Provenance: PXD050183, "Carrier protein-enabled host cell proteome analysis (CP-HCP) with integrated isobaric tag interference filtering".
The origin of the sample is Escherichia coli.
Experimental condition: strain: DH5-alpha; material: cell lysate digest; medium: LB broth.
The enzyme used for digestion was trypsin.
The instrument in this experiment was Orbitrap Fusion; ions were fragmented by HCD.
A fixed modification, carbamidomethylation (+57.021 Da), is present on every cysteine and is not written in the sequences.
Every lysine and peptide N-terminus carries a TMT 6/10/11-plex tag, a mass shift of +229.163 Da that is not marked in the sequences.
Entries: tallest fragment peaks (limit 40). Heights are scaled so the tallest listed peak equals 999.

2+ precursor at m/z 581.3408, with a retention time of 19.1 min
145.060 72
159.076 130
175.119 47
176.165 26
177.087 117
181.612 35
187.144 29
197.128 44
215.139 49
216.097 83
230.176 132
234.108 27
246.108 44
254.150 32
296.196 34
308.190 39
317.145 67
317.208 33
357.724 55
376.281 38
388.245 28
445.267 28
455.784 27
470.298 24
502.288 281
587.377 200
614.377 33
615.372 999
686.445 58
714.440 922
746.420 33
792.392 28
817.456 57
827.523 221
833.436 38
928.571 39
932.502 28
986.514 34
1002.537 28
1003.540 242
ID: SAGGIVLTGSA, confident, 99%
Modified residues: only the fixed ones; Chemical formula: C47[13C]4H89N12[15N]O17; Calculated mass: 1160.6604 Da; Precursor mass error: +5.7 ppm; Intensity explained: 77%; Source protein: Co-chaperonin GroES (groES, P0A6G1); Position in protein: 21-31
Annotation: internal-GS = 145.060, y2-H2O+ = 159.076, y2+ = 177.087, internal-LT-CO = 187.144, internal-LT-H2O = 197.128, internal-LT = 215.139, y3-H2O+ = 216.097, y3+ = 234.108, internal-TGS = 246.108, y4-H2O+ = 317.145, b1+ = 317.208, b2+ = 388.245, b3+ = 445.267, b4+ = 502.288, a5+ = 587.377, b5+ = 615.372, a6+ = 686.445, b6+ = 714.440, b7+ = 827.523, b8+ = 928.571